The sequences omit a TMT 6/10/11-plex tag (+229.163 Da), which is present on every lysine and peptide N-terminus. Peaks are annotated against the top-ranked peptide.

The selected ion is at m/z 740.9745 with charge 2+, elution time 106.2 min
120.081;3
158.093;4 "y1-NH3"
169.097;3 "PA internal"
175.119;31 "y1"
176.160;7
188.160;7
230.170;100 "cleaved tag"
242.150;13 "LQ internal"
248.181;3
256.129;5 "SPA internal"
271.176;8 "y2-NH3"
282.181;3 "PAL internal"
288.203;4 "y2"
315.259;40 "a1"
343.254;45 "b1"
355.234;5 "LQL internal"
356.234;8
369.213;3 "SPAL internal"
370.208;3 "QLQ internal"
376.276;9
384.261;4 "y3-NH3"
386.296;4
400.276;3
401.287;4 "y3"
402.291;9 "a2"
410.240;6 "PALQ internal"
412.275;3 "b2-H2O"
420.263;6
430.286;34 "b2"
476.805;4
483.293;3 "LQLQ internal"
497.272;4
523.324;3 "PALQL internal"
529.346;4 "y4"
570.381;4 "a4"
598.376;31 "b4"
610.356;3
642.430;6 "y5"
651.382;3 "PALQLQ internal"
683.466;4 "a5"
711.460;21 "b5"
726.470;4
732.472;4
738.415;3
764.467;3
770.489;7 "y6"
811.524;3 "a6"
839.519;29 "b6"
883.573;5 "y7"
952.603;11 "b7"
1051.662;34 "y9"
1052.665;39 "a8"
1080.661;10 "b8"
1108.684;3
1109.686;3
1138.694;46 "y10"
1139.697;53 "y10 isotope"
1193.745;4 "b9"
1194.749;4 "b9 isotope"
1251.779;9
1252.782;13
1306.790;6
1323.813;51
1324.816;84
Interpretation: ISPALQLQLLR
Match probability: 99%
Mods: only the fixed ones
Calculated monoisotopic mass: 1479.9340 Da
Mass error: +0.3 ppm
Cleavages seen: 9 of 10
Organism: Drosophila melanogaster
Observed mass: 1479.934 Da
Order not fixed by the main ion series: P3-A4

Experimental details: Sample: Drosophila melanogaster. The sample: run type: fraction series; strain: w1118; material: thorax (skeletal muscle), male; mixed conditions: age 1 week and 8 weeks; fraction: 14. The digestion used trypsin. Acquired on Orbitrap Fusion with HCD.